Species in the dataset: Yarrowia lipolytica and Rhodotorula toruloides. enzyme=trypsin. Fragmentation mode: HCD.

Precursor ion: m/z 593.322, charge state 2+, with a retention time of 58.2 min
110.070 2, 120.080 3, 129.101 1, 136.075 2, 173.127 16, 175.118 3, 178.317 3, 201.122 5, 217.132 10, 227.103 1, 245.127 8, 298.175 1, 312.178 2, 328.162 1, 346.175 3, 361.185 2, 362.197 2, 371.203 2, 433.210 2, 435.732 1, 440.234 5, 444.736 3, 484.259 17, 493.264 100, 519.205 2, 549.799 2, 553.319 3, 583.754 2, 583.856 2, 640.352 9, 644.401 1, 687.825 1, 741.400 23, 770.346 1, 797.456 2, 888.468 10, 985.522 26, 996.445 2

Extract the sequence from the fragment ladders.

The precursor sits at m/z 593.322 with charge 2+, so the neutral mass is 1184.629 Da.

From a start of water plus a proton (19.018), the y ions read from the C-terminal end:
y1 175.118: +156.100 = R
y2 312.178: +137.060 = H
y3 440.234: +128.056 = Q
y4 553.319: +113.085 = L/I
y5 640.352: +87.033 = S
y6 741.400: +101.048 = T
y7 888.468: +147.068 = F
y8 985.522: +97.054 = P
From the end of the y ladder to the whole peptide (MH+): 200.11 = tentatively L/I + S, or T + V, order unknown

We read the b series from the N-terminus, starting from a proton (1.007):
b2 201.122: +200.115 = tentatively L/I + S, or T + V, order unknown
b3 298.175: +97.053 = P

So far the sequence reads (200.115 Da)PFTSLQHR, with masses in place of the unread parts. L is written for L/I.

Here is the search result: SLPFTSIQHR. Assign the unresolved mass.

200.115: SL, 200.116 by calculation
Total: 1184.630 Da calculated, 1184.629 Da from the precursor.

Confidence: high, 99%
Marked peaks: y1 +R (175.118), y2 +H (312.178), y3 +Q (440.234), y4 +I (553.319), y5 +S (640.352), y6 +T (741.400), y6(2+) (371.203), y7 +F (888.468), y7(2+) (444.736), y8 +P (985.522), y8(2+) (493.264), y9(2+) +L (549.799), b2 +SL (201.122), b3 +P (298.175), y6-18(2+) (362.197), y7-18(2+) (435.732), y8-18(2+) (484.259), a2 (173.127), int PF-28 (217.132), int PF (245.127), int PFT-18 (328.162), int PFT (346.175), int PFTS (433.210), imm H (110.070), imm F (120.080)